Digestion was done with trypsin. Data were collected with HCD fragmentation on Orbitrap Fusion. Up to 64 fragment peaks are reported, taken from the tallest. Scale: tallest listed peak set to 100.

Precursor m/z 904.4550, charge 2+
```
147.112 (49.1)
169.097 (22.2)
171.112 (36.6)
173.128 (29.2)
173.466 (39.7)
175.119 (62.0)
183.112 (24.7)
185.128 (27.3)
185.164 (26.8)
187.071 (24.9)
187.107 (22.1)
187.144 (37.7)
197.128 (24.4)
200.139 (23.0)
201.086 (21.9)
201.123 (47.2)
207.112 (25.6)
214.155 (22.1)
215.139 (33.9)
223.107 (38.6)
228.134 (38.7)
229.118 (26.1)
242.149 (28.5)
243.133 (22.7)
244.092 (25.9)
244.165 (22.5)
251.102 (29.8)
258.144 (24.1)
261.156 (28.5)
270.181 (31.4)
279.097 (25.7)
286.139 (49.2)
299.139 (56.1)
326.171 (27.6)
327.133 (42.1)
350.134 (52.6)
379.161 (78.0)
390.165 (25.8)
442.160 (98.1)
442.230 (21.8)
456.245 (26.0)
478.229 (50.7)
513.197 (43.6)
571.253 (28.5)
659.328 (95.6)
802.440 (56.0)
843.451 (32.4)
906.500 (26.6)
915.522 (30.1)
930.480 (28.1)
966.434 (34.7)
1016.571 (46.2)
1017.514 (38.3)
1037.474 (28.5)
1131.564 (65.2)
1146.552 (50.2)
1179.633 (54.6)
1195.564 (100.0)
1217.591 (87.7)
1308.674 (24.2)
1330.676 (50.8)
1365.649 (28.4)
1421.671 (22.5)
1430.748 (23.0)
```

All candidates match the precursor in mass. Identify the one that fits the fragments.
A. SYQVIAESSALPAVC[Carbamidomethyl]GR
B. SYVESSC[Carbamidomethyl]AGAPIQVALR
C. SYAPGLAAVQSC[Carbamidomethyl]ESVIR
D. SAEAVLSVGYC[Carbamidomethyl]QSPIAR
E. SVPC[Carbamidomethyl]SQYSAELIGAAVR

A; SYQVIAESSALPAVC[Carbamidomethyl]GR.

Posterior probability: 0.99
Labelled peaks: 175.12 y1, 223.11 a2, 251.10 b2, 379.16 b3, 478.23 b4, 659.33 y6, 843.45 y8, 930.48 y9, 1017.51 y10, 1131.56 b11-H2O, 1146.55 y11, 1217.59 y12, 1330.68 y13